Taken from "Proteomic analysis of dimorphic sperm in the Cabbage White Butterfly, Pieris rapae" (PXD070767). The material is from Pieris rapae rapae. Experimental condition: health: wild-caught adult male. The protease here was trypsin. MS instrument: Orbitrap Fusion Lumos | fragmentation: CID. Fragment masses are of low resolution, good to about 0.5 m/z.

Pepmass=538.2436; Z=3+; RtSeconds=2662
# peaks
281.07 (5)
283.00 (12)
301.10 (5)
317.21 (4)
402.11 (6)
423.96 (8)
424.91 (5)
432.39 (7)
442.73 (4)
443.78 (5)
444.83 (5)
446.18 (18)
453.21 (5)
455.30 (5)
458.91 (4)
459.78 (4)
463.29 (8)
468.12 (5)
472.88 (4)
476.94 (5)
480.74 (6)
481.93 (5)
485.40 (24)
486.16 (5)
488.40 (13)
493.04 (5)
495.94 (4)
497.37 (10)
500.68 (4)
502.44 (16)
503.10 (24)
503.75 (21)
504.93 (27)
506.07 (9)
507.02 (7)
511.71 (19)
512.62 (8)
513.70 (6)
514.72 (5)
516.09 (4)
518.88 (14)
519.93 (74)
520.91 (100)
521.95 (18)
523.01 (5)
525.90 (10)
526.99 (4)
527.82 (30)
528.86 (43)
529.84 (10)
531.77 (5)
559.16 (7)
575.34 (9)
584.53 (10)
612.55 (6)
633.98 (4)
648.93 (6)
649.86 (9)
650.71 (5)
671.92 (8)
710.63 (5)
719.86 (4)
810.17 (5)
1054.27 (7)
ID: [+57.0215]-HLGTDGGDDELEAAR
Conf.: low
Precursor neutral mass: 1611.709 Da
Assigned peaks:
mz,ion
317.21,y(3)
446.18,y(4)
488.40,y(9)^2
463.29,b(9)^2
1054.27,b(10)
527.82,b(10)^2
584.53,b(11)^2
648.93,b(12)^2
719.86,b(14)^2
518.88,b(10)-H2O^2
575.34,b(11)-H2O^2